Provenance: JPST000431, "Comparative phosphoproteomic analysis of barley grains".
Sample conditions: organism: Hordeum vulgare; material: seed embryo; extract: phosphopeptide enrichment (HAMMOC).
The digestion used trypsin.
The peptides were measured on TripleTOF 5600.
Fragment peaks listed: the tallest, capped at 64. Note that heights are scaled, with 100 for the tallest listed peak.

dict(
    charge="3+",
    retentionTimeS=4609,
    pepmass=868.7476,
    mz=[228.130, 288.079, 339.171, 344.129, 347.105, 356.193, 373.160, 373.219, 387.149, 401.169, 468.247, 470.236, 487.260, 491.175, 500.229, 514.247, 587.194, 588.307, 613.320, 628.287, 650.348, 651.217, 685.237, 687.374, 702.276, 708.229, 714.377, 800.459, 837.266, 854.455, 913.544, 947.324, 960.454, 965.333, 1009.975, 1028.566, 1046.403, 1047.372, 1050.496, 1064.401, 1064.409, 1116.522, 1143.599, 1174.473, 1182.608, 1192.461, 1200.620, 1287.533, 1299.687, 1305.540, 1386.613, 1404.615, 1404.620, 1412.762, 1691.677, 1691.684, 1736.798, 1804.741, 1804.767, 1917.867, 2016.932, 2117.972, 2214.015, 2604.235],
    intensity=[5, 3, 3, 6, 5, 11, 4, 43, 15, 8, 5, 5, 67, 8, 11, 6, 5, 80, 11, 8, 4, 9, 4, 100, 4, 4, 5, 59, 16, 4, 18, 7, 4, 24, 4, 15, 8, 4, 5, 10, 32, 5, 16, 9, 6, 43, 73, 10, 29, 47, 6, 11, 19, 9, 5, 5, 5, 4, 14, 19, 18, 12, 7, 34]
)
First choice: MTEEC[Carbamidomethyl]GEQVQIVGDDLLVTNPTR
Reliability: 99%
Other possibilities: none
Error: +0.1 ppm | Intensity explained: 83% | Bonds covered: 17 of 22 | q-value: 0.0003 | Neutral mass: 2603.221 Da | Residues the ladder does not order: M1-E4, P21-R23
Matched peaks: {"373.22": "y3", "487.26": "y4", "588.31": "y5", "687.37": "y6", "800.46": "y7", "913.54": "y8", "1028.57": "y9", "1143.60": "y10", "1200.62": "y11", "1299.69": "y12", "650.35": "y12++", "1412.76": "y13", "491.18": "b4", "651.22": "b5", "708.23": "b6", "837.27": "b7", "965.33": "b8", "1064.40": "b9", "1192.46": "b10", "1305.54": "b11", "1404.62": "b12", "1691.68": "b15", "1804.77": "b16", "1917.87": "b17", "2016.93": "b18", "2117.97": "b19", "356.19": "y3-NH3", "470.24": "y4-NH3", "1182.61": "y11-H2O", "344.13": "b3-H2O", "947.32": "b8-H2O", "1047.37": "b9-NH3", "1287.53": "b11-H2O", "1386.61": "b12-H2O", "2214.02": "b20-H2O", "2604.24": "parent", "288.08": "GDD internal", "387.15": "VGDD internal", "401.17": "GDDL internal"}